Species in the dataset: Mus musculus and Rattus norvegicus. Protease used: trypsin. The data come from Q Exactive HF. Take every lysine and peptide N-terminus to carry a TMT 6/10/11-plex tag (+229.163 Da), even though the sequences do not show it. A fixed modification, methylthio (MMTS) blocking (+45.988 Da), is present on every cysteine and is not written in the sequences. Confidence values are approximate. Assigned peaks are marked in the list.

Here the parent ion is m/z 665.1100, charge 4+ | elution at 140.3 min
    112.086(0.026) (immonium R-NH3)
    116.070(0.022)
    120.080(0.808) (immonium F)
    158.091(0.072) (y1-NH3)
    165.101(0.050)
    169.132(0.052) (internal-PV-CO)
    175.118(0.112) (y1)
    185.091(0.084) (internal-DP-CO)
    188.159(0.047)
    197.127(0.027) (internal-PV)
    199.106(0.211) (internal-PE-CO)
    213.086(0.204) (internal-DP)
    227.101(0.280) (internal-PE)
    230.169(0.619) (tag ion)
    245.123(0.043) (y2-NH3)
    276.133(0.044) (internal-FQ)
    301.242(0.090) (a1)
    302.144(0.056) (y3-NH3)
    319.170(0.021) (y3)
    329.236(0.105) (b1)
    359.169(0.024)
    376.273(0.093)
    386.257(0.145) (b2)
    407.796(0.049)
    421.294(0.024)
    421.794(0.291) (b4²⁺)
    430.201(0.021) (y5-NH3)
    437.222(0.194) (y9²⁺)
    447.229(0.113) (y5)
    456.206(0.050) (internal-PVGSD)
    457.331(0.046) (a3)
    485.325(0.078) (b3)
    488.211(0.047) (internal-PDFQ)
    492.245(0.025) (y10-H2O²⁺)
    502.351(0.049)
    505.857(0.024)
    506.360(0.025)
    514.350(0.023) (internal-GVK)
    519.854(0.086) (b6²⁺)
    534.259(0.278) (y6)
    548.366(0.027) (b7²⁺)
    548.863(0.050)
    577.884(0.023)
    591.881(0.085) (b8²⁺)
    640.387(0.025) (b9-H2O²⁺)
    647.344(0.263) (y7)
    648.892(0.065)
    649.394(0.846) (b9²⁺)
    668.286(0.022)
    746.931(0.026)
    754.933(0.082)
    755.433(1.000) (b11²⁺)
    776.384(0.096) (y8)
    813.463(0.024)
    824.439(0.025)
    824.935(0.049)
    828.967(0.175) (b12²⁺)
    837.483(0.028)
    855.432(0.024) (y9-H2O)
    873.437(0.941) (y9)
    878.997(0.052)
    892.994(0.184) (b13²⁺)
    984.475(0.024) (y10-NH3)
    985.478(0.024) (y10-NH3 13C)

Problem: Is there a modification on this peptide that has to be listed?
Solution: No.

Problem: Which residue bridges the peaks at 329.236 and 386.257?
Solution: Observed 57.021, residue mass 57.021, matched to glycine (G).

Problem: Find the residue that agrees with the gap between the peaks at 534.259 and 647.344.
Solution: gap=113.085; residue=leucine or isoleucine (L/I); residue mass=113.084

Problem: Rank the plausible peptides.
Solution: VGVKPVGSDPDFQPELSGAGSR (firm)

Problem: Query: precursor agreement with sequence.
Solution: theoretical_mz=665.1129; error=-4.4 ppm.

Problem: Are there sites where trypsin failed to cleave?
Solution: None present.

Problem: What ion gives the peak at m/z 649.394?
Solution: Ion: b9²⁺. m/z: 649.394. Corresponds to the first 9 residues (VGVKPVGSD), charge 2+.

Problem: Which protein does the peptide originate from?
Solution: Thioredoxin-like protein 1 (Txnl1, Q8CDN6, Mus musculus), residues 2 to 23 (other genes whose proteins hold it: 1).